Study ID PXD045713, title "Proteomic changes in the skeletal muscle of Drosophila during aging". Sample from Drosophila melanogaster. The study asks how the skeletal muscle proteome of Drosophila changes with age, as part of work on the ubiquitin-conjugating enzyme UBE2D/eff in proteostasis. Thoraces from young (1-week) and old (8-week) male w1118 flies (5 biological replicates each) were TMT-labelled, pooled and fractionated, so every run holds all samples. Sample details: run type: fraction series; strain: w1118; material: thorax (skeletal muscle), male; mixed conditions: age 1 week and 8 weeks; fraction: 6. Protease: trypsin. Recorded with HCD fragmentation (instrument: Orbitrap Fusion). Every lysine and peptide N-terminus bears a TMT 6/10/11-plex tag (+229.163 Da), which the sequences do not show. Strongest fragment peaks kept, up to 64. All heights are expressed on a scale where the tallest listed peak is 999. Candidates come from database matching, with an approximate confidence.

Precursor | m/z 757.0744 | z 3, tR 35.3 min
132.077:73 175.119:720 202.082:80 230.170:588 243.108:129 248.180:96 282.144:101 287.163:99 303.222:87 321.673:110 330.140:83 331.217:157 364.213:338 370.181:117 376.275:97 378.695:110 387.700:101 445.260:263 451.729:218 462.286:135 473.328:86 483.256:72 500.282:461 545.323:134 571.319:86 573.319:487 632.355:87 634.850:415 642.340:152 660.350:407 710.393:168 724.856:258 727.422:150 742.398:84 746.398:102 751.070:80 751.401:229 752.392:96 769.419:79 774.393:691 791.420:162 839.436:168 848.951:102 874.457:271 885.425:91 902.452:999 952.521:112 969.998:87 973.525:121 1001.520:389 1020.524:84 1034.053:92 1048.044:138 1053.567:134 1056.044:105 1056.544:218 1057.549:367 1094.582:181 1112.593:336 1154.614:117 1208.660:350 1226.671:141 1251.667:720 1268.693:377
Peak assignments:
ion	m/z
y1	175.119
y4	500.282
y6	727.422
y6^2	364.213
y11	1268.693
y11^2	634.850
y15^2	848.951
y17^2	969.998
b1	331.217
b2	445.260
b3	573.319
b4	660.350
b5	774.393
b6	902.452
b7	1001.520
b17^2	1048.044
y4-NH3	483.256
y6-NH3	710.393
y7-NH3	839.436
y8-NH3	952.521
y9-NH3	1053.567
y10-NH3	1154.614
y11-NH3	1251.667
b4-H2O	642.340
b6-NH3	885.425
a1	303.222
a3	545.323
a4	632.355
a5	746.398
a6	874.457
a7	973.525
precursor-H2O^3	751.070
precursor-NH3^3	751.401
internal SN	202.082
internal NQ	243.108
internal NQS	330.140
cleaved tag	230.170
Sequence: TNQSNQVPTTLEARPVER, very strong
Modified residues: only the fixed ones
Formula: C92[13C]4H162N29[15N]O33
Mass error: -0.5 ppm
Share of listed intensity explained: 71%
Cleavages seen: 10 of 17
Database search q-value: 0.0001
Protein match: Lethal(2) giant larvae protein (l(2)gl, P08111)
Residues: 676-693
Organism: Drosophila melanogaster
Order not shown by the fragments: P8-E12, A13-R14, P15-E17